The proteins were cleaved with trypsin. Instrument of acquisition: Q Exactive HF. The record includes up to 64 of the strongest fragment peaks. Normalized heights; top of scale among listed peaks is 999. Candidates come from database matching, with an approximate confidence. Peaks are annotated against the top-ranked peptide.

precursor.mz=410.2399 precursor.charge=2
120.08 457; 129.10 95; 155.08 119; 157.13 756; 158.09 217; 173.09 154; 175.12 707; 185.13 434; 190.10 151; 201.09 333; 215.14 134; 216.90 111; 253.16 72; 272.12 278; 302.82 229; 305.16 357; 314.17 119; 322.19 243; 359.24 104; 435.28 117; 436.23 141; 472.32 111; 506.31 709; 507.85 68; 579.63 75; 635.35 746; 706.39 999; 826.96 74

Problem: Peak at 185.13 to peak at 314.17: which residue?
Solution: Here the gap is 129.04, a match for glutamate (E) with its residue mass of 129.04.

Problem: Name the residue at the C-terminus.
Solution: That is arginine (R).

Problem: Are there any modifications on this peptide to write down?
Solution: No reportable modification.

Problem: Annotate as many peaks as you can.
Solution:
175.12 y1
322.19 y2
435.28 y3
506.31 y4
635.35 y5
706.39 y6
185.13 b2
314.17 b3
158.09 y1-NH3
305.16 y2-NH3
157.13 a2
173.09 internal AE-CO
201.09 internal AE
272.12 internal AEA
120.08 immonium F

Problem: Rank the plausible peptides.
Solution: IAEALFR (confidence 0.99)

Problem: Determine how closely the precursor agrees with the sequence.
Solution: Expected m/z 410.2398; deviation +0.3 ppm.